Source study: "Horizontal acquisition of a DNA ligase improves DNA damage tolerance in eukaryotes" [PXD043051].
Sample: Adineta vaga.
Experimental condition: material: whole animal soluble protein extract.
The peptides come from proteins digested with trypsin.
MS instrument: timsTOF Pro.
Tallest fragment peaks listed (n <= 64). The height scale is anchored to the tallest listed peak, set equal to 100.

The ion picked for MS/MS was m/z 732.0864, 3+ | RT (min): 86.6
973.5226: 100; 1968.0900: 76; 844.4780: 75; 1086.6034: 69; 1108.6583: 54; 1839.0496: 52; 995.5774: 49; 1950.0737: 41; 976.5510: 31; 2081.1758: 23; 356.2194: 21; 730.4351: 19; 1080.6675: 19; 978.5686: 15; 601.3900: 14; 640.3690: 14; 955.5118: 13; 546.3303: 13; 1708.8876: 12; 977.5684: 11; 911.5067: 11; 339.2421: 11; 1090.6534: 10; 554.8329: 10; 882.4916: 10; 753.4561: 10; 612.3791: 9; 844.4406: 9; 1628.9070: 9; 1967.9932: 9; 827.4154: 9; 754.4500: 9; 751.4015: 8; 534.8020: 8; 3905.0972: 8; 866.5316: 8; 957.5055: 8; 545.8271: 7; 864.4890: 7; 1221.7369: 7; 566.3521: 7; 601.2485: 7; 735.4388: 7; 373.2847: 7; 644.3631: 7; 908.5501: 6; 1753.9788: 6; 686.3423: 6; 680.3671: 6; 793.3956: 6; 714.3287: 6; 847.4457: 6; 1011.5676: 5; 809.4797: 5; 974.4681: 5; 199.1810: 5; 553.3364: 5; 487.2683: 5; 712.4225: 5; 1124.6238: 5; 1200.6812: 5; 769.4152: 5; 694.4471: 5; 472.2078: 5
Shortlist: {"LIEPLKDVSLIENEDLILK": "fairly confident, 90%"}
PTMs: none
Precursor error: -6.1 ppm
Cleavages seen: 15 of 18
Precursor neutral mass: 2193.237 Da
Order not shown by the fragments: P4-L5, I17-K19
Matched peaks:
| m/z | ion |
|---|---|
| 199.1810 | a_2 |
| 339.2421 | internal-PLK |
| 356.2194 | b_3 |
| 373.2847 | y_3 |
| 472.2078 | internal-NEDL |
| 487.2683 | y_8++ |
| 534.8020 | y_9-H2O++ |
| 545.8271 | b_10-H2O++ |
| 546.3303 | b_10-NH3++ |
| 553.3364 | internal-PLKDV |
| 554.8329 | b_10++ |
| 566.3521 | b_5 |
| 601.3900 | y_5 |
| 640.3690 | internal-PLKDVS |
| 694.4471 | b_6 |
| 712.4225 | y_6-H2O |
| 730.4351 | y_6 |
| 809.4797 | b_7 |
| 844.4780 | y_7 |
| 908.5501 | b_8 |
| 911.5067 | b_16++ |
| 955.5118 | y_8-H2O |
| 973.5226 | y_8 |
| 977.5684 | b_9-H2O |
| 978.5686 | b_9-NH3 |
| 995.5774 | b_9 |
| 1080.6675 | a_10 |
| 1086.6034 | y_9 |
| 1090.6534 | b_10-H2O |
| 1108.6583 | b_10 |
| 1221.7369 | b_11 |
| 1628.9070 | y_14 |
| 1708.8876 | b_15 |
| 1839.0496 | y_16 |
| 1950.0737 | y_17-H2O |
| 1968.0900 | y_17 |
| 2081.1758 | y_18 |